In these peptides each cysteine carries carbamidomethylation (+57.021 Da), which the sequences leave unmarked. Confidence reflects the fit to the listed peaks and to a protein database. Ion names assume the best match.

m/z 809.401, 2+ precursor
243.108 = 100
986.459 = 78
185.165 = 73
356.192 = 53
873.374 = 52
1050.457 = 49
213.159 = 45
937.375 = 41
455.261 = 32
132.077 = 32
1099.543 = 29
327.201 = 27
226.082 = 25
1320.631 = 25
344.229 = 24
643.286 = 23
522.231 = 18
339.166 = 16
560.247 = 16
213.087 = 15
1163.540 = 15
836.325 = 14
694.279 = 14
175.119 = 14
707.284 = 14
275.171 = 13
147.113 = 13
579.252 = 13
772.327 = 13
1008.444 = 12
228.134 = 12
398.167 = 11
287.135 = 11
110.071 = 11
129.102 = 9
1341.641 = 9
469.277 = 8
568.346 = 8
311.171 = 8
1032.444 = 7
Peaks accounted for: 129.102 [y1-H2O]; 147.113 [y1]; 185.165 [a2]; 213.159 [b2]; 275.171 [y3]; 327.201 [b3]; 356.192 [int INQ]; 455.261 [b4]; 469.277 [int INQI]; 560.247 [y6]; 568.346 [b5]; 643.286 [y7-CH4SO]; 707.284 [y7]; 772.327 [y8-CH4SO]; 836.325 [y8]; 873.374 [y9-CH4SO]; 937.375 [y9]; 986.459 [y10-CH4SO]; 1032.444 [y10-H2O]; 1050.457 [y10]; 1099.543 [y11-CH4SO]; 1163.540 [y11]; 1341.641 [y13-CH4SO]
Proposed sequence: VINQILTEM(ox)D(-h2o)GMGAK
Match confidence: 85%
Chemical formula: C68H116N18O23S2
Calculated mass: 1616.7902 Da
Matched intensity: 64%
Cleavages seen: 10 of 14
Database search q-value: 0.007
Neutral mass: 1616.787 Da
Order taken from the database: V1-I2, D10-M12, G13-A14

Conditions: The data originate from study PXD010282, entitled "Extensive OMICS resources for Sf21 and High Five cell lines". Organisms in this study: Spodoptera frugiperda and Trichoplusia ni. The sample: strain: Sf21; material: cells; extract: tryptic peptides, high pH reversed-phase prefractionated; method: MaxQuant Andromeda peak list, HCD FTMS. The enzyme used for digestion was trypsin. Note that fragments of known charge are reported as if singly charged.